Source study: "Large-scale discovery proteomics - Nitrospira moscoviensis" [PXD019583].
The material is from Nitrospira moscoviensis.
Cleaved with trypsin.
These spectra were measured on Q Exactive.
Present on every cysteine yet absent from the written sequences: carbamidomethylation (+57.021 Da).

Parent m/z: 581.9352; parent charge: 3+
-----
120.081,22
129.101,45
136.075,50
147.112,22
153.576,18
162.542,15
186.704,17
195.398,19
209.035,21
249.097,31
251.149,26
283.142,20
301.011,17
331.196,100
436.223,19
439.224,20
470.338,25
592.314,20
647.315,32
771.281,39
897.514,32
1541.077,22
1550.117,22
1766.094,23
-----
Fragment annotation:
| m/z | ion |
|---|---|
| 147.112 | y1 |
| 331.196 | y3 |
| 647.315 | y6 |
| 251.149 | b2 |
| 771.281 | b7 |
| 129.101 | y1-H2O |
Proposed peptide: HLMGGDCLNVGCVPSK [very likely]
Monoisotopic mass: 1742.7902 Da
Error: -3.7 ppm
Cleavages seen: 5 of 15
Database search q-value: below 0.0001
Order not fixed by the main ion series: H1-L2, M3-C7, L8-V10, G11-V13, P14-S15